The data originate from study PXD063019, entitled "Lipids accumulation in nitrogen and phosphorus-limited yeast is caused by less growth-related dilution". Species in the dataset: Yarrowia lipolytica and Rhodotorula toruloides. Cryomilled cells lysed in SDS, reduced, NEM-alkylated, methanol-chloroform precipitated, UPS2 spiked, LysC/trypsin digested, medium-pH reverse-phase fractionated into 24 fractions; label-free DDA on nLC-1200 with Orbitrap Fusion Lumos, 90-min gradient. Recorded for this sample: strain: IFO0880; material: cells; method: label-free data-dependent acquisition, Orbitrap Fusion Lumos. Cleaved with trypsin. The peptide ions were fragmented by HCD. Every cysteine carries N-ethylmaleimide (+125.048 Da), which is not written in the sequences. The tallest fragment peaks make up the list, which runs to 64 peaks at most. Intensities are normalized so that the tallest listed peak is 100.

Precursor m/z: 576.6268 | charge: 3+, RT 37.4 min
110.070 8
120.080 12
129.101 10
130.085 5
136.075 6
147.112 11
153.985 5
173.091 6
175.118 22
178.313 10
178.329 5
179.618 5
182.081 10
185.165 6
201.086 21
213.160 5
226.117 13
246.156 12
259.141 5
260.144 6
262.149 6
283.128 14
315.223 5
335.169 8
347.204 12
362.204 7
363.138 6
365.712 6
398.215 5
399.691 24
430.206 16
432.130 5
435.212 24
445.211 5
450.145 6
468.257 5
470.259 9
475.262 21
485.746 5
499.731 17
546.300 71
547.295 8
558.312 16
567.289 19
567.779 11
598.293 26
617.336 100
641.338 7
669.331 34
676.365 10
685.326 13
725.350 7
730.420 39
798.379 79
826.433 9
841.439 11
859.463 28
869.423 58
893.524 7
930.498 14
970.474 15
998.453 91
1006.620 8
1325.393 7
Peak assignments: y1+ +R (175.118); y2+ +A (246.156); y3+ +T (347.204); y4+ +Q (475.262); y5+ +A (546.300); y6+ +A (617.336); y7+ +L (730.420); y7++ (365.712); y8+ +E (859.463); y9+ +A (930.498); b4+ (430.206); b6+ +PA (598.293); b7+ +A (669.331); b7++ (335.169); b8+ +E (798.379); b8++ (399.691); b9++ +A (435.212); b10+ +E (998.453); b10++ (499.731); a7+ (641.338); int. TA (173.091); int. AE (201.086)
Interpretation: RGSEPAAEAELAAQTAR 99%
Modified residues: none | Chemical formula: C70H118N24O27 | Calculated monoisotopic mass: 1726.8598 Da | Intensity explained: 63% | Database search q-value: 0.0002 | Organism: Rhodotorula toruloides | Precursor neutral mass: 1726.859 Da | Stretches of unproven order: R1-E4, P5-A6